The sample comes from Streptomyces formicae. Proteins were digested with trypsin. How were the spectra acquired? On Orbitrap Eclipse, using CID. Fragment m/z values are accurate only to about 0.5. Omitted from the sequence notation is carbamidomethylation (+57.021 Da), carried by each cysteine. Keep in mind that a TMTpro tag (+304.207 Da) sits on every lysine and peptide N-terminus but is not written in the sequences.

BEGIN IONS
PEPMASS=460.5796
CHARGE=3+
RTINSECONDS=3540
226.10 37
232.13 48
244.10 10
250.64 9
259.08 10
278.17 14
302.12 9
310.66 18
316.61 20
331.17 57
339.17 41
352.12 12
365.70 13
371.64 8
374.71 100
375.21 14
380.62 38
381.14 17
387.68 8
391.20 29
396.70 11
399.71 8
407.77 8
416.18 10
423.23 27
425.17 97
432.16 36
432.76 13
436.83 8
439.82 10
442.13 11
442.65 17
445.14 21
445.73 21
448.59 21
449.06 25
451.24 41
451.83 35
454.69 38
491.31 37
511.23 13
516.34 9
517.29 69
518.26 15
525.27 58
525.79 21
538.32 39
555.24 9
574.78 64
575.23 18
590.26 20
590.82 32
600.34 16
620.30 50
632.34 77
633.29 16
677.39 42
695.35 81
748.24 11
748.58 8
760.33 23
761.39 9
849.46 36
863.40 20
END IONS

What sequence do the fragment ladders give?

Precursor: m/z 460.5796; charge: 3+; neutral mass: 1378.717 Da.

With water plus a proton (19.018) as the starting point, the y ladder from the C-terminus reads:
y2 232.13: +213.11 = a gap consistent with G + R, or N + V
y3 331.17: +99.04 = V
y4 517.29: +186.12 = W
y5 632.34: +115.05 = D
y ion 760.33: +127.99 = a gap consistent with Q, or A + G
Last y ion to MH+: 619.39 = a gap consistent with E + W, after taking off the terminal +304.21

b series, read from the N-terminus, starting from a proton (1.007):
b ion 491.31: +490.30 = a gap consistent with W, or A + D, or E + G, or S + V, after taking off the terminal +304.21
b ion 620.30: +128.99 = E
b ion 677.39: +57.09 = G
b ion 863.40: +186.01 = a gap consistent with W, or A + D, or E + G, or S + V

Joining the ladders at b 677.39 and y 632.34: 71.00 = A

From these steps alone: [490.30]EGADWV[213.11].

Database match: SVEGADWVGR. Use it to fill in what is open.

490.30 = (+304.21)-SV (calculated 490.308)
213.11 = GR (calculated 213.123)
Calculated mass 1378.717 Da; observed 1378.717 Da.

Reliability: 0.99
Peak annotations: y2 = 232.13, y3 = 331.17, y4 = 517.29, y5 = 632.34, y5²⁺ = 316.61, y6²⁺ = 352.12, y7 = 760.33, y7²⁺ = 380.62, y8²⁺ = 445.14, b2 = 491.31, b3 = 620.30, b4 = 677.39, b5²⁺ = 374.71, b6 = 863.40, b6²⁺ = 432.16, b7²⁺ = 525.27, b8²⁺ = 574.78, b5-H2O²⁺ = 365.70, b6-H2O²⁺ = 423.23, precursor-H2O³⁺ = 454.69, y4 isotope = 518.26, y5 isotope = 633.29, y7 isotope = 761.39